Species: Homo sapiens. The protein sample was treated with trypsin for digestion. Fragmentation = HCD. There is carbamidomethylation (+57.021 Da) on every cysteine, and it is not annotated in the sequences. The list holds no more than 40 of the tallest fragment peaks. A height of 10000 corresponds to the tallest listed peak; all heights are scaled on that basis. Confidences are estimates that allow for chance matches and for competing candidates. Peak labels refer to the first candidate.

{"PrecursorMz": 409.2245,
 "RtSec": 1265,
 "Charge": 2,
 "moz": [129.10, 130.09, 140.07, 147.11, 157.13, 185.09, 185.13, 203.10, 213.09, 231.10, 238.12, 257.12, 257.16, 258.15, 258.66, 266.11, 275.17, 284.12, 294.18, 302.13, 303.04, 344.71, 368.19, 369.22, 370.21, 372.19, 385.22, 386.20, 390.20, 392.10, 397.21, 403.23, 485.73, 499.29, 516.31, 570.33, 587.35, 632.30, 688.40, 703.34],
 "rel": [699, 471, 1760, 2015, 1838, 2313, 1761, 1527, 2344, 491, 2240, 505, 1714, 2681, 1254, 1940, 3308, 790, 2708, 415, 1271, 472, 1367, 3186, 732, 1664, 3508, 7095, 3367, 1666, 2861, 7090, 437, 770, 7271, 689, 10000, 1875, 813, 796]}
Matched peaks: y(5) at 587.35 | y(4) at 516.31 | y(3)-NH3 at 386.20 | y(3) at 403.23 | y(3)-H2O at 385.22 | y(2) at 275.17 | b(4)-H2O at 397.21 | y(5)++ at 294.18 | y(2)-NH3 at 258.15 | b(2)-H2O at 213.09 | y(1) at 147.11 | int AL-CO at 157.13 | int AL at 185.13 | y(2)-H2O at 257.16 | a(2) at 203.10 | y(4)++ at 258.66 | y(6) at 688.40 | b(3)-H2O at 284.12 | y(4)-NH3 at 499.29 | y(1)-H2O at 129.10 | y(5)-NH3 at 570.33 | int QQ at 257.12 | b(2) at 231.10 | y(6)++ at 344.71 | y(1)-NH3 at 130.09 | b(3) at 302.13
Matches:
1. ETALQQK (0.99)
Molecular formula: C34H60N10O13; Precursor error: +0.4 ppm; Bond coverage: 6 of 6